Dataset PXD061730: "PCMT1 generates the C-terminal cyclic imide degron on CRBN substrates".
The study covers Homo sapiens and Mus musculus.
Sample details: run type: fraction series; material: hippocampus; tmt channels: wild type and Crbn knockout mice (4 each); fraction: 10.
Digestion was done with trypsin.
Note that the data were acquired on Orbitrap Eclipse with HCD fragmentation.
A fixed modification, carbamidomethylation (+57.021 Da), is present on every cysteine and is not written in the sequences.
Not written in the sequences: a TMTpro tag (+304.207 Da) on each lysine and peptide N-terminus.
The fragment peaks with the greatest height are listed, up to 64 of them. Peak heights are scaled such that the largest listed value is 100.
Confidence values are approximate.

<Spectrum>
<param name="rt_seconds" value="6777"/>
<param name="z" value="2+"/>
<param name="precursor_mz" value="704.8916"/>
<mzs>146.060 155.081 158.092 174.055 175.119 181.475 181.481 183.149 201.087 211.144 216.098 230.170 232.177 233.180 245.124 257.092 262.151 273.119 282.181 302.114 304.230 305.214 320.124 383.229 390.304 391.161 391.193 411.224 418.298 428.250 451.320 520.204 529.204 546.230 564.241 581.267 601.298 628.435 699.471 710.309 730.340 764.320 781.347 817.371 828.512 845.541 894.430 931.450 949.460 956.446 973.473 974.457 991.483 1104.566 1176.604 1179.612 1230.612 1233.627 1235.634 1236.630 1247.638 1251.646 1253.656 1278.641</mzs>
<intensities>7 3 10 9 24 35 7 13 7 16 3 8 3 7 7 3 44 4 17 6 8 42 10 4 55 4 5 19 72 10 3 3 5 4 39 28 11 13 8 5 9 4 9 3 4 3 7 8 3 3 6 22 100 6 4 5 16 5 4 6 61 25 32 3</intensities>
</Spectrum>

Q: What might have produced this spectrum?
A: IPLAEW[+3.9949]ESR (0.90)

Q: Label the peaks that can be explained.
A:
- 175.119: y1
- 262.151: y2
- 391.193: y3
- 581.267: y4
- 710.309: y5
- 781.347: y6
- 894.430: y7
- 991.483: y8
- 418.298: b1
- 628.435: b3
- 699.471: b4
- 828.512: b5
- 158.092: y1-NH3
- 245.124: y2-NH3
- 564.241: y4-NH3
- 764.320: y6-NH3
- 973.473: y8-H2O
- 974.457: y8-NH3
- 390.304: a1
- 183.149: internal PL-CO
- 201.087: internal AE
- 211.144: internal PL
- 282.181: internal PLA
- 302.114: internal EW[+3.9949]-H2O
- 320.124: internal EW[+3.9949]
- 391.161: internal AEW[+3.9949]
- 411.224: internal PLAE
- 520.204: internal AEW[+3.9949]E
- 601.298: internal PLAEW[+3.9949]
- 730.340: internal PLAEW[+3.9949]E
- 305.214: tag ion

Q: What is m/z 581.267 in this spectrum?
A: The ion at m/z 581.267 is y4, corresponding to the last 4 residues (WESR), charge 1+.

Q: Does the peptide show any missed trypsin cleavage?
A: None were missed.